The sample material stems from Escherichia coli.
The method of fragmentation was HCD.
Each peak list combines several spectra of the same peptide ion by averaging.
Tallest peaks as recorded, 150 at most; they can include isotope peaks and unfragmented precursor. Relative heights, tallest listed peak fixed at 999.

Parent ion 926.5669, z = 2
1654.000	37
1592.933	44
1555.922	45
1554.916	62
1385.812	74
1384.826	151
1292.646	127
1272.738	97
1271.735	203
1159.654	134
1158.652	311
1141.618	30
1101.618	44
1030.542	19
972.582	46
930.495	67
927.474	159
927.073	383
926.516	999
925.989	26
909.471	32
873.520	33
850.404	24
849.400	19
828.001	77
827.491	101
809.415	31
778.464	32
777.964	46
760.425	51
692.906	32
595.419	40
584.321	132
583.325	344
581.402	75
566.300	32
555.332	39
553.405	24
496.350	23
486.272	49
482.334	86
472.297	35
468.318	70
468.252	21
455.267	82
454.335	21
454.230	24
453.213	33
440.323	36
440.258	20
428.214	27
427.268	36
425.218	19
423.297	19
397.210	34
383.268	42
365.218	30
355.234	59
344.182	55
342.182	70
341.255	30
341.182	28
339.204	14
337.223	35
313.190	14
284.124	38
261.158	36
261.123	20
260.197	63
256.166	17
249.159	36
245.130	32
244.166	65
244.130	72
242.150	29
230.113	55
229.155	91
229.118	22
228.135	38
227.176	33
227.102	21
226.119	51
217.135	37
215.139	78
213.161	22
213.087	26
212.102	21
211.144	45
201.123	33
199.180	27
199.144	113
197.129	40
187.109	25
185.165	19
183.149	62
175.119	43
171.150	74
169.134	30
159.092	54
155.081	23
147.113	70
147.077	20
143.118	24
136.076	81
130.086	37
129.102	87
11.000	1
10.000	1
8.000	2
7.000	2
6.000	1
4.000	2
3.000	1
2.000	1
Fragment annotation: [(147.113, "y1"), (260.197, "y2"), (760.425, "y6"), (873.520, "y7"), (972.582, "y8"), (1101.618, "y9"), (1158.652, "y10"), (1271.735, "y11"), (1384.826, "y12"), (692.906, "y12^2+"), (1554.916, "y14"), (777.964, "y14^2+"), (1654.000, "y15"), (827.491, "y15^2+"), (199.144, "b2"), (355.234, "b4"), (468.318, "b5"), (581.402, "b6"), (1592.933, "b15"), (129.102, "y1-H2O"), (130.086, "y1-NH3"), (1141.618, "y10-NH3"), (337.223, "b4-H2O"), (171.150, "a2"), (440.323, "a5"), (553.405, "a6"), (256.166, "VVG internal"), (383.268, "VGLL internal"), (778.464, "y14^2+ isotope"), (828.001, "y15^2+ isotope"), (1159.654, "y10 isotope"), (1272.738, "y11 isotope"), (1385.812, "y12 isotope"), (1555.922, "y14 isotope")]
Proposed peptide: VVVGLLLGEVIRTNELK
Assignment confidence: secure, 99%
Mods: none; Chemical formula: C84H150N22O24; Monoisotopic mass: 1851.1193 Da; Explained intensity: 35%; Bond coverage: 12 of 16